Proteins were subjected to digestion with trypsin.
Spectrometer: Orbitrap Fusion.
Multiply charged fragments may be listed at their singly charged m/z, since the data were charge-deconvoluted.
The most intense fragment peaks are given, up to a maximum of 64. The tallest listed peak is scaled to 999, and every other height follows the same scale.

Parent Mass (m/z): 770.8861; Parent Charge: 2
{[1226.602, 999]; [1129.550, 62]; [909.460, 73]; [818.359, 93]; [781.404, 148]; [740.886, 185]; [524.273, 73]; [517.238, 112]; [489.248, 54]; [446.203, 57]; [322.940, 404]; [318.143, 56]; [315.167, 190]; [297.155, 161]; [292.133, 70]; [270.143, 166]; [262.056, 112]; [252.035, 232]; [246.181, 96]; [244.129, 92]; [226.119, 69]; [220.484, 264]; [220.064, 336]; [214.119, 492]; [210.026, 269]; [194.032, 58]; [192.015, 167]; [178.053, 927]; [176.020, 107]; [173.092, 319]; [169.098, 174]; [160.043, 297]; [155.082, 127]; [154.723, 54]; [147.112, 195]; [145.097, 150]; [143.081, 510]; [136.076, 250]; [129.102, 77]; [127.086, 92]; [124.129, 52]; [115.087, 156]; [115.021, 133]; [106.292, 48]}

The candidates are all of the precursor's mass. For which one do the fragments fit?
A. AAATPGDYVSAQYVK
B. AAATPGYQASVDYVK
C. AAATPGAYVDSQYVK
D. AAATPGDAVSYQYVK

Option B: AAATPGYQASVDYVK.

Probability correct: 99%
What each peak is:
ion	m/z
y1+	147.112
y2+	246.181
y4+	524.273
y7+	781.404
y8+	909.460
y10+	1129.550
y11+	1226.602
b2+	143.081
b3+	214.119
b4+	315.167
y1-H2O+	129.102
b4-H2O+	297.155
a2+	115.087
internal AAT-H2O	226.119
internal AAT	244.129
internal ATP	270.143
internal PGY	318.143
internal PGYQ	446.203
internal PGYQA	517.238
immonium Y	136.076